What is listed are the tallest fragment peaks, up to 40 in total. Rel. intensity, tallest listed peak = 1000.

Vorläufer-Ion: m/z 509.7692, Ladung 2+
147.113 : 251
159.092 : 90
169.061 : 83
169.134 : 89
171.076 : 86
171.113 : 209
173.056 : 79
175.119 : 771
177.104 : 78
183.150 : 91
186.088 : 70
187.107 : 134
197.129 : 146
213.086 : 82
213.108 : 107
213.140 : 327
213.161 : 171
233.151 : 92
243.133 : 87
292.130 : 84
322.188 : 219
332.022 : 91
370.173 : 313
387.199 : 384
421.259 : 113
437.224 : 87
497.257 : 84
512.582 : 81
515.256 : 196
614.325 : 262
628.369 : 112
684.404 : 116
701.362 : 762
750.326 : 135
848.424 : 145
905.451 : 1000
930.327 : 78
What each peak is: 905.451: y8, 175.119: y1, 701.362: y6, 387.199: y3, 370.173: y3-NH3, 614.325: y5, 171.113: b2, 515.256: y4, 848.424: y7, 187.107: internal SV, 292.130: internal GFS, 213.086: internal PD
Match: IGFSVQPDR
Est. probability: 99%
Modified residues: none | Precursor error: -0.5 ppm | Cleavages seen: 7 of 8 | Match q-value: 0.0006 | Protein: E3 ubiquitin-protein ligase UBR5 (UBR5, O95071) | Protein positions: 70-78 | Protein's organism: Homo sapiens | Measured neutral mass: 1017.524 Da | Order taken from the database: P7-D8

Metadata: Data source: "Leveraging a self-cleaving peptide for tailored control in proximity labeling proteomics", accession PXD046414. Origin (species): Homo sapiens. Sample conditions: material: cells; extract: streptavidin pull-down of biotinylated proteins. Peptides were produced with trypsin as the protease. Acquired on Q Exactive HF. Fragment m/z values are singly charged equivalents where a charge could be assigned, and as recorded otherwise.